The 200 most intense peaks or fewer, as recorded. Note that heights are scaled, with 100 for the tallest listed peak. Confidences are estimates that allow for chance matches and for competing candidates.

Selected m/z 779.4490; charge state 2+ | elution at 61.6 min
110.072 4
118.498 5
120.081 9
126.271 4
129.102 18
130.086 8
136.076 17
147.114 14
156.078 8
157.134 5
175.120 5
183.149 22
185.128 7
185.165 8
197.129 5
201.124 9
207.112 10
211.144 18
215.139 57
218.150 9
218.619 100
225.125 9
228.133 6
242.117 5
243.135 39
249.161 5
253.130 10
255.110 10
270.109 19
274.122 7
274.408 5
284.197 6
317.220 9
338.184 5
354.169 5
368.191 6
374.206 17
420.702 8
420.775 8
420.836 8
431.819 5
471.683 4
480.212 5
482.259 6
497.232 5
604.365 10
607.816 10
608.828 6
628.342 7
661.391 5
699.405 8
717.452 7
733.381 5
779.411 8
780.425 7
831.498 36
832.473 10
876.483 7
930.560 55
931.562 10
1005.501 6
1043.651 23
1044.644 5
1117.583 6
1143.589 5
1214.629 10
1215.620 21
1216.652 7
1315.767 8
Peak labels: 215.139 is a2, 930.560 is y9, 243.135 is b2, 831.498 is y8, 1043.651 is y10, 129.102 is y1-H2O, 147.114 is y1, 604.365 is y6, 931.562 is y9 isotope, 201.124 is y2-NH3, 317.220 is y3, 225.125 is b2-H2O, 218.150 is y2, 130.086 is y1-NH3, 1315.767 is y13, 717.452 is y7, 628.342 is b6, 284.197 is internal IVA, 497.232 is b5-H2O
ID: LENGTIVNLSSIVAK
Confidence in the match: high
Elemental formula: C68H120N18O23
Calculated mass: 1556.8774 Da
Error: +3.9 ppm
Intensity explained: 40%
Bonds covered: 9 of 14
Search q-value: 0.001
Neutral mass: 1556.883 Da

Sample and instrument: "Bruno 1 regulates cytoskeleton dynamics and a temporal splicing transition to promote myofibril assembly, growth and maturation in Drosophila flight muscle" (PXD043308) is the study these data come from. Sample origin: Drosophila melanogaster. Recorded for this sample: material: flight muscle. Protease used: trypsin. Instrument = Q Exactive HF; fragmentation = HCD.